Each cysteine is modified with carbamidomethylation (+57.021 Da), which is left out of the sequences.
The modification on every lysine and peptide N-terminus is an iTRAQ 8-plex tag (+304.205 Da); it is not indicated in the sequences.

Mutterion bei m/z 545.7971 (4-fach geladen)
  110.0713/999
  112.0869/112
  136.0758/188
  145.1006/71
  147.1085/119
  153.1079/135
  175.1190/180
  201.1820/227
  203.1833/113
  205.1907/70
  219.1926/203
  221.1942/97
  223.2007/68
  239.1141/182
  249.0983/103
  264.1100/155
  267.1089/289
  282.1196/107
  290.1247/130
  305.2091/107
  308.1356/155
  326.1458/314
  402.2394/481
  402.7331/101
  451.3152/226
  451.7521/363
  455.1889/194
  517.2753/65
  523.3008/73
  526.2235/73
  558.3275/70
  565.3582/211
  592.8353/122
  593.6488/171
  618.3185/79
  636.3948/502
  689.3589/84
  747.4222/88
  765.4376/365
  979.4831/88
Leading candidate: RNLDIERPTYTNLN[Deamidated]R
Estimated confidence: medium
Not ruled out: RNLDIERPTYTN[Deamidated]LNR - very low
Same sequence; the site is what is uncertain.
Assigned peaks, taking the likeliest candidate: y1 +R 175.1190 | y4 +NLN[Deamidated] 517.2753 | y5 +T 618.3185 | y8 +PTY 979.4831 | y11++ +IER 689.3589 | b4++ 402.2394 | b6++ +IE 523.3008 | b2-NH3 558.3275 | b7-NH3++ 592.8353 | imm(R-NH3) 112.0869 | imm(Y) 136.0758

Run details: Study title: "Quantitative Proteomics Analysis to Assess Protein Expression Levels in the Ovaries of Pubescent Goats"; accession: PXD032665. Sample: Capra hircus. The sample: strain: Anhui white goat; material: ovary; itraq mix: prepubertal and pubertal ovaries. The peptides result from digestion with trypsin. Acquisition instrument: Q Exactive HF.